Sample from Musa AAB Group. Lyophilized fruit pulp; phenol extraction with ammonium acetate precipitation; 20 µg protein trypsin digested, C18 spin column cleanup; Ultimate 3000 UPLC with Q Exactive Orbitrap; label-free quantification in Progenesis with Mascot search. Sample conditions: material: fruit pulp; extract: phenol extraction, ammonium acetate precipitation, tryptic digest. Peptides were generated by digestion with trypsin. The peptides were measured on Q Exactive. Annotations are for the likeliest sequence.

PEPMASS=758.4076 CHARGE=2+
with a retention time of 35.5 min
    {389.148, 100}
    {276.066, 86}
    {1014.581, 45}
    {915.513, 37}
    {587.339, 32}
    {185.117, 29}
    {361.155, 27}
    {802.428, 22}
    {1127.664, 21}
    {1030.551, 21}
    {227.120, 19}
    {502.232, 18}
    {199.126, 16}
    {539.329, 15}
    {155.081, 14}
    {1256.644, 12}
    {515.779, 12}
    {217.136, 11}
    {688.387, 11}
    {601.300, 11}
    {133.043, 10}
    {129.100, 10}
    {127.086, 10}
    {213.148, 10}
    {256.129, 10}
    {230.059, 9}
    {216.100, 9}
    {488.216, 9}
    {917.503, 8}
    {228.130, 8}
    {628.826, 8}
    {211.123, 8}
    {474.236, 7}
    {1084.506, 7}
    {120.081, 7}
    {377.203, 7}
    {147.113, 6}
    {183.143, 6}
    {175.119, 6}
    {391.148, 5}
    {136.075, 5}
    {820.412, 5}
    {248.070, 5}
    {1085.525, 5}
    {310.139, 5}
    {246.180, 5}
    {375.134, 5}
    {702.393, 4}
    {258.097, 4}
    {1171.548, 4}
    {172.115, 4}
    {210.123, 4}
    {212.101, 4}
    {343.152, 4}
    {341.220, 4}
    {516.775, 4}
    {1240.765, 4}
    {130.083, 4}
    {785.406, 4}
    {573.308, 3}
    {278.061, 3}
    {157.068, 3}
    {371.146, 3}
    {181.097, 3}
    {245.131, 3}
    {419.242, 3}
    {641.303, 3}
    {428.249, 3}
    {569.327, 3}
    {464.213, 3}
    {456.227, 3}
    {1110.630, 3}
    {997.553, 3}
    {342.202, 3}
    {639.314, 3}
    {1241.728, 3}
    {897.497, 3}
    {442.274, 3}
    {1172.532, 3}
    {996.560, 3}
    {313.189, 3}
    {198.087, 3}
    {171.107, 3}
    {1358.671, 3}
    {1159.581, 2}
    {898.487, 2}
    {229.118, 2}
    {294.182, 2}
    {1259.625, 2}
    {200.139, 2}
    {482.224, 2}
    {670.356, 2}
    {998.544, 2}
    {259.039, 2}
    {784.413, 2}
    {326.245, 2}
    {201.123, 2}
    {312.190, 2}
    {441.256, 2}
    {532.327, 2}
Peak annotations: {"147.113": "y(1) +K", "377.203": "y(3) +TE", "587.339": "y(5) +PL", "688.387": "y(6) +T", "802.428": "y(7) +N", "915.513": "y(8) +I", "1014.581": "y(9) +V", "1127.664": "y(10) +I", "276.066": "b(2) +C[Carbamidomethyl]D", "389.148": "b(3) +I", "502.232": "b(4) +I", "601.300": "b(5) +V", "569.327": "y(5)-H2O", "784.413": "y(7)-H2O", "785.406": "y(7)-NH3", "897.497": "y(8)-H2O", "898.487": "y(8)-NH3", "997.553": "y(9)-NH3", "1110.630": "y(10)-NH3", "133.043": "a(1)", "248.070": "a(2)", "361.155": "a(3)", "474.236": "a(4)", "573.308": "a(5)", "198.087": "int NT-H2O", "201.123": "int DI-CO", "216.100": "int NT", "229.118": "int DI", "294.182": "int TPL-H2O", "312.190": "int TPL", "326.245": "int IIV", "342.202": "int DII", "428.249": "int VINT"}
Sequences that fit:
1. C[Carbamidomethyl]DIIVINTPLTEK (0.99)
Mods: carbamidomethylation on C1; Theoretical neutral mass: 1514.8014 Da; Matched intensity: 55%; Measured neutral mass: 1514.801 Da; Order not fixed by the main ion series: C1-D2, P9-L10, T11-E12